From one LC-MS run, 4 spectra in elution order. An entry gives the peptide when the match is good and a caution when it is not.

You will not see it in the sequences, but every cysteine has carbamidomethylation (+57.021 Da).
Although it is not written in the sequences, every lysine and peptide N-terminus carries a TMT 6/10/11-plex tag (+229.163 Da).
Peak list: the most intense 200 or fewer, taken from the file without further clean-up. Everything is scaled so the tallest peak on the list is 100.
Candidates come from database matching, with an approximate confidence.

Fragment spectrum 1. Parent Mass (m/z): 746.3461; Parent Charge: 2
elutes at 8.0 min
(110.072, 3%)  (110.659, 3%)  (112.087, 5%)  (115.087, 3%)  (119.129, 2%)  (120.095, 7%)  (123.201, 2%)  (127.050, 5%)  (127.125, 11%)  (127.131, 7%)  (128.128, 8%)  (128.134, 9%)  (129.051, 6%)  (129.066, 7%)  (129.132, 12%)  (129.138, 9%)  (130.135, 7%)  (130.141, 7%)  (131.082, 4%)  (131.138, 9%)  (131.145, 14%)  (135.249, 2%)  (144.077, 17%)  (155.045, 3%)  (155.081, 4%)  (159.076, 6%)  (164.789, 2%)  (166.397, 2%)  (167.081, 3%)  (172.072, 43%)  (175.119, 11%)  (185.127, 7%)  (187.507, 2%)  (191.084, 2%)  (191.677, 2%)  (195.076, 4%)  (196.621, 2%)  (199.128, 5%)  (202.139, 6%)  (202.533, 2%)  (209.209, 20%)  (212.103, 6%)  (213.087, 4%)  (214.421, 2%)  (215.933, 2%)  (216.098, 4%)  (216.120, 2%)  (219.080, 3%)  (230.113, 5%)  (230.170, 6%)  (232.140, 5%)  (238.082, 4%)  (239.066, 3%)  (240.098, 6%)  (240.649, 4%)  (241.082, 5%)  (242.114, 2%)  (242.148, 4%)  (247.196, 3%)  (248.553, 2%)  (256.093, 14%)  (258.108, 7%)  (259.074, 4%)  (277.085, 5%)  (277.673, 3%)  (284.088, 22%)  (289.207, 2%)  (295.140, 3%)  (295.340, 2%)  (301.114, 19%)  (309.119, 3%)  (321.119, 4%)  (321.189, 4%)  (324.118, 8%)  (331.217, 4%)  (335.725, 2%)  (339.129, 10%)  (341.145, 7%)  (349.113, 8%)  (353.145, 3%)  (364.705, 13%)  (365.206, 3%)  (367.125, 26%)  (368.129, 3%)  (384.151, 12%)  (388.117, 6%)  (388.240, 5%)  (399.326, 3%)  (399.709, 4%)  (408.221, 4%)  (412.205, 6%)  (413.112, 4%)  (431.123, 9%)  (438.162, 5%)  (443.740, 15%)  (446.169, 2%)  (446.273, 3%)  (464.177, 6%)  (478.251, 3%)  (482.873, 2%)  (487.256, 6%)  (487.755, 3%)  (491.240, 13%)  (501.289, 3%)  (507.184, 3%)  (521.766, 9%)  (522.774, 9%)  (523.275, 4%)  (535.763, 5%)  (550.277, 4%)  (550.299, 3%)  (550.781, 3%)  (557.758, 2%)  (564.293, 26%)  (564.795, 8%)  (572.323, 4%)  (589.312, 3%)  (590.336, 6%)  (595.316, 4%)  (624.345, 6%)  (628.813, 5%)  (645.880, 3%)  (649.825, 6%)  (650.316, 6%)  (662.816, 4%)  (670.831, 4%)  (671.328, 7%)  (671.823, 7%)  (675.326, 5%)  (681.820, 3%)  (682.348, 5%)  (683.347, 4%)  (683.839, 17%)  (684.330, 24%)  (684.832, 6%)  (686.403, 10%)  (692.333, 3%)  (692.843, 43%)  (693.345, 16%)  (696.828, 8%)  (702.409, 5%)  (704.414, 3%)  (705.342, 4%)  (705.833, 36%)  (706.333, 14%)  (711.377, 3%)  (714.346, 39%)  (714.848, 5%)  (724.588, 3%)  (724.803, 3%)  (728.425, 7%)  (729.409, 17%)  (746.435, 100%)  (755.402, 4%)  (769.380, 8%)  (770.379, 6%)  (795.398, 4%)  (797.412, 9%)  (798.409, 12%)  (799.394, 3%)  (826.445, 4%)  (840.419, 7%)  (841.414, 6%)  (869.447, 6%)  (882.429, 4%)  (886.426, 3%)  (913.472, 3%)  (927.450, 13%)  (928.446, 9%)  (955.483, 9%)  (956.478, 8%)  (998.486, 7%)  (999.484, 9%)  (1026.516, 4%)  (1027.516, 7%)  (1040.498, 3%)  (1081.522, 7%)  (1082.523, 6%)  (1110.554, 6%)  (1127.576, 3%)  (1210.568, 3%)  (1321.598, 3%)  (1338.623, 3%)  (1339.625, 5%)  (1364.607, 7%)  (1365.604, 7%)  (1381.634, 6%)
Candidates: no peptide assigned

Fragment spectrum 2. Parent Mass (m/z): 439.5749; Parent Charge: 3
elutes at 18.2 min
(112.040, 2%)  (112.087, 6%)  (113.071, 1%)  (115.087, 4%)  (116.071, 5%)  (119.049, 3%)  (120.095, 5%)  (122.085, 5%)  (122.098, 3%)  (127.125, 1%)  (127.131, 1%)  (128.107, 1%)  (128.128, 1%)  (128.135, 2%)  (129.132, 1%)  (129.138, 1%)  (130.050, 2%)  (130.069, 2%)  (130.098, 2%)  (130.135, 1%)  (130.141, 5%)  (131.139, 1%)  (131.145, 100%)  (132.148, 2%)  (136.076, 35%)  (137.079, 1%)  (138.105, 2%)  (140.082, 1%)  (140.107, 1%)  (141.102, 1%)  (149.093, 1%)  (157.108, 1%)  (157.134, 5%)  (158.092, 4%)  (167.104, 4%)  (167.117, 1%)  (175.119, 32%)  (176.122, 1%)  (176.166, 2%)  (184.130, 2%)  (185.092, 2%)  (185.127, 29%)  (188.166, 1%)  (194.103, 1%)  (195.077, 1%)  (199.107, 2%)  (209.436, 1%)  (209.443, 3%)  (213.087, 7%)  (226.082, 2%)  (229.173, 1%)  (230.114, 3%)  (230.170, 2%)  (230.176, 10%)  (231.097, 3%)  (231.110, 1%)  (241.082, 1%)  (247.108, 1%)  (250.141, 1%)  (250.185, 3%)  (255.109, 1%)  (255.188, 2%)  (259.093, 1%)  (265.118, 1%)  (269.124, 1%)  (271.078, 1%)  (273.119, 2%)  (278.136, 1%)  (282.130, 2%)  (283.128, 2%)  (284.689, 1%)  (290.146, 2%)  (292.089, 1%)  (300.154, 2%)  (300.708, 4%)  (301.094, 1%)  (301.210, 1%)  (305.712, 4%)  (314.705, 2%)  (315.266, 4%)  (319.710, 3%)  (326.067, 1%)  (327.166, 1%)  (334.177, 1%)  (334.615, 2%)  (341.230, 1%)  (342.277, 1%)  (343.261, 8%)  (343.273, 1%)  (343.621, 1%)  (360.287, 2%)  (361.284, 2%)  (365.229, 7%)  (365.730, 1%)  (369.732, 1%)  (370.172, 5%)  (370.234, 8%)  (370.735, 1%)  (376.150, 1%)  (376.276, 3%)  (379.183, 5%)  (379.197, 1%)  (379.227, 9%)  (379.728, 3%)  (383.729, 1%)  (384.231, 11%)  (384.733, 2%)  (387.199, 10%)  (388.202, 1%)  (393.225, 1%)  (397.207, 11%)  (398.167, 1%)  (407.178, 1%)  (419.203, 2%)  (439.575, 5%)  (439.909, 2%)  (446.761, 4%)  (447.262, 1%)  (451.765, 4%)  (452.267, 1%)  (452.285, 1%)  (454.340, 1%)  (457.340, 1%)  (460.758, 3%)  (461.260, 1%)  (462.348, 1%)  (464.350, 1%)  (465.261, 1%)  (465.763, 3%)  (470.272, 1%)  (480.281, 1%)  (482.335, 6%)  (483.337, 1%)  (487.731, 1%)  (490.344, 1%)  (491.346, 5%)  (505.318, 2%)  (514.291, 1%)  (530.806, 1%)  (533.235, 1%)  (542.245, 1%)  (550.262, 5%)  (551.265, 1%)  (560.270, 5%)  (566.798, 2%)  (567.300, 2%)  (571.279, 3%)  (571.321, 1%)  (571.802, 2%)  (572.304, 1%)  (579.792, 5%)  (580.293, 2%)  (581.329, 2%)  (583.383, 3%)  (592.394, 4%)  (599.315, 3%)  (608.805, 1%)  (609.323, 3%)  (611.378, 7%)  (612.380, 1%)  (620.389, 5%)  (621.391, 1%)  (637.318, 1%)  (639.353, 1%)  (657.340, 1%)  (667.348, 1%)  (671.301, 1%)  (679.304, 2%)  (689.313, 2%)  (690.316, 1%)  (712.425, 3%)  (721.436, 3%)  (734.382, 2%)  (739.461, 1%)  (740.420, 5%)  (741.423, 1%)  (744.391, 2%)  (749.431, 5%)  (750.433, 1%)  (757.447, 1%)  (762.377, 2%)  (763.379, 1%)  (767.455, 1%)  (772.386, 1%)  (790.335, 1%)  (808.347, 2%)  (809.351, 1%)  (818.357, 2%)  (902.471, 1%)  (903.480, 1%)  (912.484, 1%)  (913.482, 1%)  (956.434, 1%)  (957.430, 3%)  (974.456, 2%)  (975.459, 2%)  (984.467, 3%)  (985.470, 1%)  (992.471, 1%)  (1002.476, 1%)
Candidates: no confident match

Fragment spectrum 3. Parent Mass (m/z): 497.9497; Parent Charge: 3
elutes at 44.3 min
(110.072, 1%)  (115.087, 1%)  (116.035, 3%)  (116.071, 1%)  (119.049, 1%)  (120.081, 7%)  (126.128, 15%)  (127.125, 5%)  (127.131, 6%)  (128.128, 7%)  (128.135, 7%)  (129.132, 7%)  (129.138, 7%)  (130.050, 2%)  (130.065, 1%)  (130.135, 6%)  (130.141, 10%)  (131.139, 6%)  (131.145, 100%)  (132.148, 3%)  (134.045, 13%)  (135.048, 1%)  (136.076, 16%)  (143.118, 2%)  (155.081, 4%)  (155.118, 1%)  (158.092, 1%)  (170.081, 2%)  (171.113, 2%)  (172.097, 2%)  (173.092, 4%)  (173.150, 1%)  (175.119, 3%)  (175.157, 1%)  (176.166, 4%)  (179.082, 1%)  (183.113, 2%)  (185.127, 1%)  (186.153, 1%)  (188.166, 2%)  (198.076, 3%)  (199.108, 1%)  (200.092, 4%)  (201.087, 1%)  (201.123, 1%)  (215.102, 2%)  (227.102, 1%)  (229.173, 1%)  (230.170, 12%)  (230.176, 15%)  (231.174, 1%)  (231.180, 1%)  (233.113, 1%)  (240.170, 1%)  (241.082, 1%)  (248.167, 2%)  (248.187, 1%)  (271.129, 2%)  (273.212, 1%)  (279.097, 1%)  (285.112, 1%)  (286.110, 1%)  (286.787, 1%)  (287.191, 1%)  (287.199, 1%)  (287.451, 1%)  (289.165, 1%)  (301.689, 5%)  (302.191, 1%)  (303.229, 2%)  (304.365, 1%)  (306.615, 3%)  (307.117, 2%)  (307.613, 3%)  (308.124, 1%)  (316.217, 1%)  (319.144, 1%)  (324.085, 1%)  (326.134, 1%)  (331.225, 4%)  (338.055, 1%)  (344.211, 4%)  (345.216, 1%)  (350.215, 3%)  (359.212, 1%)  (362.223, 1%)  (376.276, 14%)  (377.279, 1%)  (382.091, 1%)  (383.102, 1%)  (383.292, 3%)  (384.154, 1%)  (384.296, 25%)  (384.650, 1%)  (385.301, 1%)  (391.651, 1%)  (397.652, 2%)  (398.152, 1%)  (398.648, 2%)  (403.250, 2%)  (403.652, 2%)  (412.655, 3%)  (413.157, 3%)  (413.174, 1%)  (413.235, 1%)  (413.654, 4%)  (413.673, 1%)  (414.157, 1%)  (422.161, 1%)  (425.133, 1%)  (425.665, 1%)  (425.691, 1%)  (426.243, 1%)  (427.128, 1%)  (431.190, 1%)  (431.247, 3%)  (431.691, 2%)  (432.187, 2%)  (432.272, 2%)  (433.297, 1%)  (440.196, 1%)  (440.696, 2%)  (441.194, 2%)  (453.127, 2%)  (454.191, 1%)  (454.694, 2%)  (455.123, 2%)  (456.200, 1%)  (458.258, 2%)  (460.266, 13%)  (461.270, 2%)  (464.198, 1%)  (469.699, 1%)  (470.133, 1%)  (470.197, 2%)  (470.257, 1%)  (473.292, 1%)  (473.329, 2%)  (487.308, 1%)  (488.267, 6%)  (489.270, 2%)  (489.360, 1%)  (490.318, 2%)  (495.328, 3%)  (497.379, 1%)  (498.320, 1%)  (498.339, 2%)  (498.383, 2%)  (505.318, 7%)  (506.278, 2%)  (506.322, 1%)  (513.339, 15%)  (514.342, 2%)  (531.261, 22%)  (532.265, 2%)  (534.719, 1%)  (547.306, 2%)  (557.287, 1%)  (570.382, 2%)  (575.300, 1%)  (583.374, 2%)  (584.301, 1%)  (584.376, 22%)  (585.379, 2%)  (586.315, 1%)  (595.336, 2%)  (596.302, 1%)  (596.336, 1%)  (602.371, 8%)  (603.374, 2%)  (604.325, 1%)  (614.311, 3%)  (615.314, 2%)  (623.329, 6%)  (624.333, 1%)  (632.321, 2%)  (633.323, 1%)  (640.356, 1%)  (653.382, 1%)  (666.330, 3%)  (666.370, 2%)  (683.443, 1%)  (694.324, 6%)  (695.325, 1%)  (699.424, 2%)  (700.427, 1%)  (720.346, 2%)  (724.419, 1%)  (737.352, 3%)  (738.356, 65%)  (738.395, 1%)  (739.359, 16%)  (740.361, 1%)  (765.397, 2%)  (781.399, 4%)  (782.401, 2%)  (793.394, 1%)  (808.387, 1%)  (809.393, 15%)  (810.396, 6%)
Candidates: none found

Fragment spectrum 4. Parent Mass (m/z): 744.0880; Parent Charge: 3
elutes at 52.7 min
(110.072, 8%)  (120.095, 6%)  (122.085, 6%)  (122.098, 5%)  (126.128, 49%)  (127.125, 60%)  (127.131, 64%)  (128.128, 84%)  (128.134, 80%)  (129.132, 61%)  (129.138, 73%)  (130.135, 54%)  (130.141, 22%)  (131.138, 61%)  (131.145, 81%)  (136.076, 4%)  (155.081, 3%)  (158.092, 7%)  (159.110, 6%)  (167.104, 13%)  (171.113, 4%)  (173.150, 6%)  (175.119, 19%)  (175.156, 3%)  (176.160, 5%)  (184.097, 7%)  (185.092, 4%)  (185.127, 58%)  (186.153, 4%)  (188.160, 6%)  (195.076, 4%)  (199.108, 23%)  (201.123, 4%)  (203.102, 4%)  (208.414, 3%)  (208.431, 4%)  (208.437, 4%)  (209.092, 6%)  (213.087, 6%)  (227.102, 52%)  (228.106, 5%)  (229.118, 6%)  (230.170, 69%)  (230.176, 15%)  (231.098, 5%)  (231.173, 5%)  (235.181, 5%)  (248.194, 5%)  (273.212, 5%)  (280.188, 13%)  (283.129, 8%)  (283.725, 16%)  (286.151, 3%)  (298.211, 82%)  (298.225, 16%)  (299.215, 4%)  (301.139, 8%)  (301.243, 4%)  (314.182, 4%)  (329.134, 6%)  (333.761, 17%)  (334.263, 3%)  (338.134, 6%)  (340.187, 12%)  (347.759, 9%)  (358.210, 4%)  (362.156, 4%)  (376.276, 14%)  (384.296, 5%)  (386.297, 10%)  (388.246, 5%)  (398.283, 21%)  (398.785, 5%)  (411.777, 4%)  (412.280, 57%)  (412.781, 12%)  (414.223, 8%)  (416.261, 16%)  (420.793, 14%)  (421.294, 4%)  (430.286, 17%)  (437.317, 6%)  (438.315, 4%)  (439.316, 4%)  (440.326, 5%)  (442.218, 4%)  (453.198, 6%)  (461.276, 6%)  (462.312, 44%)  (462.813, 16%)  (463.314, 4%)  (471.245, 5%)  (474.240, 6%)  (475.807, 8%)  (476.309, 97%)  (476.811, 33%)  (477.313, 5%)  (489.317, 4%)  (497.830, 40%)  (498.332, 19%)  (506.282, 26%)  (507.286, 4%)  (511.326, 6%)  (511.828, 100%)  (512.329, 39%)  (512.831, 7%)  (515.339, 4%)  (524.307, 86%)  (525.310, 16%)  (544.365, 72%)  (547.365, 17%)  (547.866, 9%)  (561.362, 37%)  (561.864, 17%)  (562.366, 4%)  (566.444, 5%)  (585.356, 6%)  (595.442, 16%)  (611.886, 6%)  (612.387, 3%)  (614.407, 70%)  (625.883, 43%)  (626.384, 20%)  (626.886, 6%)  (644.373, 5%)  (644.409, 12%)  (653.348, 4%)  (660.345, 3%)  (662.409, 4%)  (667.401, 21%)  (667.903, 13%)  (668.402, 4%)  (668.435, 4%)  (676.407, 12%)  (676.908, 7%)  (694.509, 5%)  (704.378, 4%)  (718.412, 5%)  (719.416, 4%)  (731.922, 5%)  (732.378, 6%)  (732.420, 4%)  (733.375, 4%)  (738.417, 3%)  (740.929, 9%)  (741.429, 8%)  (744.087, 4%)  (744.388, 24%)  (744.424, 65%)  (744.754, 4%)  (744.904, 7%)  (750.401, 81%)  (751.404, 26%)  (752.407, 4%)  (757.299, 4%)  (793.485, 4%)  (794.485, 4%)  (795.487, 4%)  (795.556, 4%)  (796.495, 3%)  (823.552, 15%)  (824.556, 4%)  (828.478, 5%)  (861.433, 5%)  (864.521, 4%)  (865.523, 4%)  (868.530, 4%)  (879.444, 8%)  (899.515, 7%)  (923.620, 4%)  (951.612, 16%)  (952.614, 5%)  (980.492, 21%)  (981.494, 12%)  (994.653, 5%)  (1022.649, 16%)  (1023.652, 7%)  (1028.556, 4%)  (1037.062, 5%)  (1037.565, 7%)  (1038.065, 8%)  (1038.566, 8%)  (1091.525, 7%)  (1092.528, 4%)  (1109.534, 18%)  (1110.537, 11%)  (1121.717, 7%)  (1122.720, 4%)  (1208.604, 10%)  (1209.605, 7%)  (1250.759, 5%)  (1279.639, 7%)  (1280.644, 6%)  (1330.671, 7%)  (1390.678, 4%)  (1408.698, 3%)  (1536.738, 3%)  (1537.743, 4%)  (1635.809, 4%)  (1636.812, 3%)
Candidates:
1. KLHNAVEAM[Oxidation]EQEK (20%)
2. KLHNAVAEM[Oxidation]EQEK (10%)
The peaks leave doubt about the order of one residue pair.
Ion assignments (first sequence): 110.072 is immonium H, 126.128 is reporter ion, 127.125 is reporter ion, 127.131 is reporter ion, 128.128 is reporter ion, 128.134 is reporter ion, 129.132 is reporter ion, 129.138 is reporter ion, 130.135 is reporter ion, 130.141 is reporter ion, 131.138 is reporter ion, 131.145 is reporter ion, 230.170 is cleaved tag, 231.173 is cleaved tag M+1, 376.276 is y1, 476.309 is b4++, 476.811 is b4++ M+1, 477.313 is b4++ M+2, 511.828 is b5++, 512.329 is b5++ M+1, 512.831 is b5++ M+2, 561.362 is b6++, 561.864 is b6++ M+1, 562.366 is b6++ M+2, 625.883 is b7++, 626.384 is b7++ M+1, 626.886 is b7++ M+2, 738.417 is prec-NH3+++, 744.087 is prec+++, 923.620 is a4, 951.612 is b4, 952.614 is b4 M+1, 980.492 is y6, 981.494 is y6 M+1, 994.653 is a5, 1022.649 is b5, 1023.652 is b5 M+1, 1091.525 is y7-H2O, 1092.528 is y7-H2O M+1, 1109.534 is y7, 1110.537 is y7 M+1, 1121.717 is b6, 1122.720 is b6 M+1, 1208.604 is y8, 1209.605 is y8 M+1, 1250.759 is b7, 1279.639 is y9, 1280.644 is y9 M+1

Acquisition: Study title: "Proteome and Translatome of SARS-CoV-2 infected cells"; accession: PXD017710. Sampled organism(s): Homo sapiens. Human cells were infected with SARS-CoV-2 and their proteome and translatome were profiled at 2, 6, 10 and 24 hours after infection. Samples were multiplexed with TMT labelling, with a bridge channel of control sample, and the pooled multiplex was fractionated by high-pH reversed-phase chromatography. Methanol/chloroform precipitation, urea lysis, LysC/trypsin digestion, C18 SepPak desalting, TMT labelling, pooling, high-pH reversed-phase fractionation (8 fractions); Q Exactive HF. Sample conditions: run type: fraction series; material: cells; fraction: 1. enzyme=trypsin. Setup: Q Exactive HF, HCD.